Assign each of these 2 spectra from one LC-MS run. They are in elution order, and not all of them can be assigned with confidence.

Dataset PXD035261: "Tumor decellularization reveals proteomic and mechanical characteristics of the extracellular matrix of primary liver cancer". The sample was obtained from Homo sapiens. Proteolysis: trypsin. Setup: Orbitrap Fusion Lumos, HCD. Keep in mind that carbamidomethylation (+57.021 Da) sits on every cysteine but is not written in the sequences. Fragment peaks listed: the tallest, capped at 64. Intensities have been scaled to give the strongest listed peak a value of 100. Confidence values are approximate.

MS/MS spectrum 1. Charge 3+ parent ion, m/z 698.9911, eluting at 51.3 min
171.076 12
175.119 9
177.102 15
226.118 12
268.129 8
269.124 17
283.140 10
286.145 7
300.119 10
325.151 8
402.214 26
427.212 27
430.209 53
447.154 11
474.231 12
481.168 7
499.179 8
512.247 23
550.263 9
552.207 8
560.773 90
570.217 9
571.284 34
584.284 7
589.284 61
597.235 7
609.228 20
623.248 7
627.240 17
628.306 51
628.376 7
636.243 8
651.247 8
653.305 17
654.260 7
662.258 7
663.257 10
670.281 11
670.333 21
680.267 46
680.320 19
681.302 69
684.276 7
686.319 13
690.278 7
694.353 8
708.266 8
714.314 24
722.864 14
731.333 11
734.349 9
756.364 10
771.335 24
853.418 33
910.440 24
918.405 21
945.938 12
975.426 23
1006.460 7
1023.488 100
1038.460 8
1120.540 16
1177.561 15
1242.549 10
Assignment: GFP[Oxidation]GEM[Oxidation]GPIGPP[Oxidation]GPQGPP[Oxidation]GER (70%)
Peak identities:
171.076 12 internal-P[Oxidation]G
175.119 9 y1
177.102 15 a2
226.118 12 internal-PQ
268.129 8 internal-GPP[Oxidation]
269.124 17 none
283.140 10 internal-GPQ
286.145 7 y5^2
300.119 10 internal-P[Oxidation]GE
325.151 8 internal-GPP[Oxidation]G
402.214 26 none
427.212 27 y8^2
430.209 53 none
447.154 11 internal-P[Oxidation]GEM[Oxidation]
474.231 12 y4
481.168 7 none
499.179 8 none
512.247 23 y10^2
550.263 9 internal-PP[Oxidation]GPQG
552.207 8 none
560.773 90 y11^2
570.217 9 none
571.284 34 y5
584.284 7 none
589.284 61 y12^2
597.235 7 none
609.228 20 none
623.248 7 a6
627.240 17 none
628.306 51 y6
628.376 7 none
636.243 8 none
651.247 8 b6
653.305 17 none
654.260 7 none
662.258 7 none
663.257 10 none
670.281 11 none
670.333 21 none
680.267 46 a7
680.320 19 none
681.302 69 none
684.276 7 none
686.319 13 none
690.278 7 none
694.353 8 y14^2
708.266 8 b7
714.314 24 none
722.864 14 y15^2
731.333 11 none
734.349 9 none
756.364 10 y7
771.335 24 none
853.418 33 y8
910.440 24 y9
918.405 21 b9
945.938 12 y19^2
975.426 23 b10
1006.460 7 y10-NH3
1023.488 100 y10
1038.460 8 none
1120.540 16 y11
1177.561 15 y12
1242.549 10 b13

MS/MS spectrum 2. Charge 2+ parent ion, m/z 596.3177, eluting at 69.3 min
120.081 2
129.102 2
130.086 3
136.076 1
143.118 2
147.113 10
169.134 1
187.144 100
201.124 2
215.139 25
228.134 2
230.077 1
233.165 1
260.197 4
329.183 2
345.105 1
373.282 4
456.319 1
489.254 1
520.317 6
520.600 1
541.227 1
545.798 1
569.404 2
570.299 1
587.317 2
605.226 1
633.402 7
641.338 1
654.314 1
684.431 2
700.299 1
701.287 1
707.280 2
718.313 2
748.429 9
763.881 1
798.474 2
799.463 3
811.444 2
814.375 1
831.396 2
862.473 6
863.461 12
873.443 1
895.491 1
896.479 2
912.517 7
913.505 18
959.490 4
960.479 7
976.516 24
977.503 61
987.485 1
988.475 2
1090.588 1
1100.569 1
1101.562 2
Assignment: TLNN[Deamidated]DIM[Oxidation]LIK (90%); else TLN[Deamidated]NDIM[Oxidation]LIK (10%)
Too few site-determining ions to place the modification firmly.
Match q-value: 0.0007
Peak identities (best match):
120.081 2 none
129.102 2 y1-H2O
130.086 3 y1-NH3
136.076 1 none
143.118 2 none
147.113 10 y1
169.134 1 none
187.144 100 a2
201.124 2 none
215.139 25 b2
228.134 2 internal-LN
230.077 1 internal-NN[Deamidated]
233.165 1 none
260.197 4 y2
329.183 2 b3
345.105 1 internal-NN[Deamidated]D
373.282 4 y3
456.319 1 y4-CH4SO
489.254 1 y8^2
520.317 6 y4
520.600 1 none
541.227 1 b5-H2O
545.798 1 y9^2
569.404 2 y5-CH4SO
570.299 1 none
587.317 2 parent-H2O^2
605.226 1 none
633.402 7 y5
641.338 1 none
654.314 1 b6-H2O
684.431 2 y6-CH4SO
700.299 1 none
701.287 1 none
707.280 2 none
718.313 2 none
748.429 9 y6
763.881 1 none
798.474 2 none
799.463 3 y7-CH4SO
811.444 2 none
814.375 1 none
831.396 2 none
862.473 6 none
863.461 12 y7
873.443 1 none
895.491 1 none
896.479 2 none
912.517 7 none
913.505 18 y8-CH4SO
959.490 4 y8-H2O
960.479 7 y8-NH3
976.516 24 none
977.503 61 y8
987.485 1 none
988.475 2 none
1090.588 1 y9
1100.569 1 none
1101.562 2 none